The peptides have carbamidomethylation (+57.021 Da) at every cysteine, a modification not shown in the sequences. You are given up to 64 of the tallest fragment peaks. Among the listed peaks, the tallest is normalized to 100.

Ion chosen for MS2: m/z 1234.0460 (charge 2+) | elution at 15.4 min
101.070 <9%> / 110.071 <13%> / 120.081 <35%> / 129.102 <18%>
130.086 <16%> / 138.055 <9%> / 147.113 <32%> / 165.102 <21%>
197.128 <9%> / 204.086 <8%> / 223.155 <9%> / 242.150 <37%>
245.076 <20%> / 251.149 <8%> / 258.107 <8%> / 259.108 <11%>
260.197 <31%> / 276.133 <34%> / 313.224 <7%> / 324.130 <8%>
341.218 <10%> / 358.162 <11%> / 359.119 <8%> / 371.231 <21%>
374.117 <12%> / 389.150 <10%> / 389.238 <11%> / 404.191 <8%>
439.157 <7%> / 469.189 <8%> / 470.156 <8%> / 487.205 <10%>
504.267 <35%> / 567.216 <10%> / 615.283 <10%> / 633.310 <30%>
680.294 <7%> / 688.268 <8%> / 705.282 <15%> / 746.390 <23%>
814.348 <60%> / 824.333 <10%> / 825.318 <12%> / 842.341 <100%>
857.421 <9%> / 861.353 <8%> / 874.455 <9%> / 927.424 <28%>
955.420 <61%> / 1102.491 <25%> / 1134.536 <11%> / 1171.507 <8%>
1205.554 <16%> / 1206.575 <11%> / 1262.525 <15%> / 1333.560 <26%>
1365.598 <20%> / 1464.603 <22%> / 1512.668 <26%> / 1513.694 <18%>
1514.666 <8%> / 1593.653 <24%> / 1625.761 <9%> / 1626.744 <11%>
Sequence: FQQDDAHIFCAMEQIEDEIK (high)
Molecular formula: C106H159N27O37S2
Mass error: -2.3 ppm
Cleavages seen: 16 of 19
Measured neutral mass: 2466.077 Da
Fragment annotation:
101.070 <9%> = Q immonium / 110.071 <13%> = H immonium / 120.081 <35%> = F immonium / 129.102 <18%> = y1-H2O
130.086 <16%> = y1-NH3 / 138.055 <9%> = none / 147.113 <32%> = y1 / 165.102 <21%> = none
197.128 <9%> = none / 204.086 <8%> = none / 223.155 <9%> = int HI-CO / 242.150 <37%> = int QI
245.076 <20%> = int ED / 251.149 <8%> = int HI / 258.107 <8%> = int EQ / 259.108 <11%> = b2-NH3
260.197 <31%> = y2 / 276.133 <34%> = b2 / 313.224 <7%> = none / 324.130 <8%> = int DAH
341.218 <10%> = none / 358.162 <11%> = int IED / 359.119 <8%> = int QDD / 371.231 <21%> = y3-H2O
374.117 <12%> = int EDE / 389.150 <10%> = int MEQ / 389.238 <11%> = y3 / 404.191 <8%> = b3
439.157 <7%> = int DDAH / 469.189 <8%> = none / 470.156 <8%> = none / 487.205 <10%> = int IEDE
504.267 <35%> = y4 / 567.216 <10%> = none / 615.283 <10%> = none / 633.310 <30%> = y5
680.294 <7%> = none / 688.268 <8%> = none / 705.282 <15%> = b6 / 746.390 <23%> = y6
814.348 <60%> = a7 / 824.333 <10%> = b7-H2O / 825.318 <12%> = b7-NH3 / 842.341 <100%> = b7
857.421 <9%> = y7-NH3 / 861.353 <8%> = b14++ / 874.455 <9%> = y7 / 927.424 <28%> = a8
955.420 <61%> = b8 / 1102.491 <25%> = b9 / 1134.536 <11%> = y9 / 1171.507 <8%> = none
1205.554 <16%> = none / 1206.575 <11%> = none / 1262.525 <15%> = b10 / 1333.560 <26%> = b11
1365.598 <20%> = y11 / 1464.603 <22%> = b12 / 1512.668 <26%> = y12 / 1513.694 <18%> = none
1514.666 <8%> = none / 1593.653 <24%> = b13 / 1625.761 <9%> = y13 / 1626.744 <11%> = none

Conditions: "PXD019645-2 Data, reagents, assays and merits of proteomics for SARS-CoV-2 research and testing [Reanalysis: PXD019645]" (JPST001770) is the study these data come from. The digestion used trypsin. The instrument in this experiment was Orbitrap Fusion Lumos.